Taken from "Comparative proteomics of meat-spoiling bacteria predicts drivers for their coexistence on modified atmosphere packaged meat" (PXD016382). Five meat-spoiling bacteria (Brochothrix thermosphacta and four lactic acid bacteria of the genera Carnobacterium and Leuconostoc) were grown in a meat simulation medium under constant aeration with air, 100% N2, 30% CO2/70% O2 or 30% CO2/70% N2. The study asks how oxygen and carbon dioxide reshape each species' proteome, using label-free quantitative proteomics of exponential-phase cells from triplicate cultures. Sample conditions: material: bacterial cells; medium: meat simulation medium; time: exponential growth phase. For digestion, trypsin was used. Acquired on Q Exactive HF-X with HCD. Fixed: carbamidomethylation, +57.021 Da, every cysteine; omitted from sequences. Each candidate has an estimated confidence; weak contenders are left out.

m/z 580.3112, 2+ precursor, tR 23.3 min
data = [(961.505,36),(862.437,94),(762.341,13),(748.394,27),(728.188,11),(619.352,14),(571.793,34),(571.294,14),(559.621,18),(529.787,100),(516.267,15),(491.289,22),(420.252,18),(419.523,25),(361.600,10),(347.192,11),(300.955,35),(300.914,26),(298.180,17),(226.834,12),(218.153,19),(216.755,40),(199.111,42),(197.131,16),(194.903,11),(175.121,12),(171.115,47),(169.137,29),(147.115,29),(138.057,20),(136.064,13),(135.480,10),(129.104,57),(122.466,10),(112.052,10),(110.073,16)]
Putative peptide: TPVNEQATTAK
ID confidence: firm, 99%
Competing matches: none
Mods: none; Formula: C48H82N14O19; Calculated mass: 1158.5881 Da; Explained intensity: 65%; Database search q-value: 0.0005; From protein: Heme uptake protein IsdC (isdC, A0A7Z8CWW3); Residues: 175-185; Protein's organism: Carnobacterium divergens; Measured neutral mass: 1158.608 Da
Peak identities: y1-H2O 129.104 | y1 147.115 | PV-CO internal 169.137 | a2 171.115 | PV internal 197.131 | b2 199.111 | y2 218.153 | b3 298.180 | y4 420.252 | y5 491.289 | y10++ 529.787 | p-NH3++ 571.793 | y6 619.352 | y7 748.394 | y8 862.437 | y9 961.505